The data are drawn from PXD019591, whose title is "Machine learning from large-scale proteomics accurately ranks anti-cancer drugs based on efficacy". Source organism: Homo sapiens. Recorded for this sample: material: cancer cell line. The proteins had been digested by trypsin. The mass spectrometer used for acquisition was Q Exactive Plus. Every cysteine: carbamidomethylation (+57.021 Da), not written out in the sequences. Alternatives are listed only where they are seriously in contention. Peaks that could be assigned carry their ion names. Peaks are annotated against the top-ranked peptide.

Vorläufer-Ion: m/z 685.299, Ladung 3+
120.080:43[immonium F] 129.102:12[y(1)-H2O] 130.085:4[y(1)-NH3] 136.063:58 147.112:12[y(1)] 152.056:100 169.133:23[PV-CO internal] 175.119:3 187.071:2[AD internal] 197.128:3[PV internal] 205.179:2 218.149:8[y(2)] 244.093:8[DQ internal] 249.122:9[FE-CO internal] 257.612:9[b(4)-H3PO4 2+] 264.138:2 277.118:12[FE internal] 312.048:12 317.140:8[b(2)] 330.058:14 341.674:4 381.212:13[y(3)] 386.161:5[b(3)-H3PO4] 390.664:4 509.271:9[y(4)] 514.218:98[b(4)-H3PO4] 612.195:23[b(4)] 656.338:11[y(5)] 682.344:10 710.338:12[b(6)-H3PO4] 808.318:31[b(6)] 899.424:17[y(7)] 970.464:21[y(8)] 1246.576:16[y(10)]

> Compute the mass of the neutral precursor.
First m/z − 1.00728, then × 3: 2052.875 Da.

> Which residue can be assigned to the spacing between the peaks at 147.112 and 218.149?
Here the gap is 71.037, a match for alanine (A) with its residue mass of 71.037.

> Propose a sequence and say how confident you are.
RCS(ph)QPVFEADQFQYAK
How sure: 0.99

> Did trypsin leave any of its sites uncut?
1 missed: after R1.